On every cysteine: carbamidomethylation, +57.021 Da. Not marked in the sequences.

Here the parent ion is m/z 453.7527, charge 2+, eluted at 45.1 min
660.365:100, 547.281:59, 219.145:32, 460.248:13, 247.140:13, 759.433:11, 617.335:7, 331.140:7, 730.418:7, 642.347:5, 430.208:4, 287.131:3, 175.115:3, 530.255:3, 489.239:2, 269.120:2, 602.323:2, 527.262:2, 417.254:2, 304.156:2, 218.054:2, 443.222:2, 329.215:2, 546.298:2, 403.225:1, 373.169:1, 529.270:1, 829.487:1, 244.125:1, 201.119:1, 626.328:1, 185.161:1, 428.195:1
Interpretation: FVISGVER
How sure: 99%
Modified residues: none
Formula: C41H67N11O12
Cleavages seen: 7 of 7
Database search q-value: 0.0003
From protein: Tail fibre protein (gp40, A9J7D0)
Location: 178-185
Protein's organism: Pseudomonas phage
Order not shown by the fragments: none
Annotation: 175.115 is y1; 304.156 is y2; 403.225 is y3; 460.248 is y4; 547.281 is y5; 660.365 is y6; 759.433 is y7; 247.140 is b2; 287.131 is y2-NH3; 443.222 is y4-NH3; 529.270 is y5-H2O; 530.255 is y5-NH3; 642.347 is y6-H2O; 219.145 is a2; 244.125 is internal-SGV; 373.169 is internal-SGVE
Looks chimeric with: CGLVPVLAENRK, charge 3, m/z 452.58; its peaks: 331.140 is b3; 417.254 is y3; 430.208 is b4; 527.262 is b5; 546.298 is y4; 617.335 is y5; 626.328 is b6; 730.418 is y6; 829.487 is y7

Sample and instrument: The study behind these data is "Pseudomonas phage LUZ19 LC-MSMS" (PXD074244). The material is from Pseudomonas phage LUZ19. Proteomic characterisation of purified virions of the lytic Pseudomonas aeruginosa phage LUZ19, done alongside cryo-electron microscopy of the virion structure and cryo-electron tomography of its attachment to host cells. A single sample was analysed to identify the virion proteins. Peptides were produced with trypsin as the protease. Tandem mass spectra were obtained on impact II.